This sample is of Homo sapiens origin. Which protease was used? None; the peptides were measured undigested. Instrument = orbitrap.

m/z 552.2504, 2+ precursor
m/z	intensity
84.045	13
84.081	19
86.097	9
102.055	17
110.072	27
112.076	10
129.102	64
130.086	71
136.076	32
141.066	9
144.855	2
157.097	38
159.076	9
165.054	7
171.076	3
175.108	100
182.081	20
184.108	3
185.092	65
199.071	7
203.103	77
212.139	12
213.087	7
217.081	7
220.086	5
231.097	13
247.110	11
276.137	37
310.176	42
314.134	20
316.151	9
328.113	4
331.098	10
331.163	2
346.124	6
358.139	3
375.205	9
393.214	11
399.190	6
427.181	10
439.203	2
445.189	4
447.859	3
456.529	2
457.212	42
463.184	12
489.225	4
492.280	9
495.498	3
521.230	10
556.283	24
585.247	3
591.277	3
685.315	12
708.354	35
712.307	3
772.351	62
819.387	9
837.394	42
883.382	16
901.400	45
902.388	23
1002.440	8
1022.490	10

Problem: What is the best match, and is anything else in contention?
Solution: TTESEVM(+15.99)KY
Confidence: 99%
Competing matches: nothing close

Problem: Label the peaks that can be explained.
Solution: a2 175.108, b2 203.103, b2-H2O 185.092, y6 772.351, y7 901.400, y7-CH4SO 837.394, y3 457.212, y2 310.176, internal-M(+15.99)K 276.137, y6-CH4SO 708.354, imm Y 136.076, y4 556.283, b3-H2O 314.134, y1 182.081, imm K-NH3 84.081, imm E 102.055, y7-H2O 883.382, internal-TE 231.097, imm E-H2O 84.045, y5 685.315, internal-SEVM(+15.99) 463.184, y3-CH4SO 393.214, internal-VM(+15.99) 247.110, internal-VM(+15.99)K 375.205, internal-SEV 316.151, y4-CH4SO 492.280, y8 1002.440, internal-ES-H2O 199.071, internal-TE-H2O 213.087, internal-ES 217.081, internal-ESE 346.124, internal-ESE-H2O 328.113, internal-ESEV 445.189, y3-H2O 439.203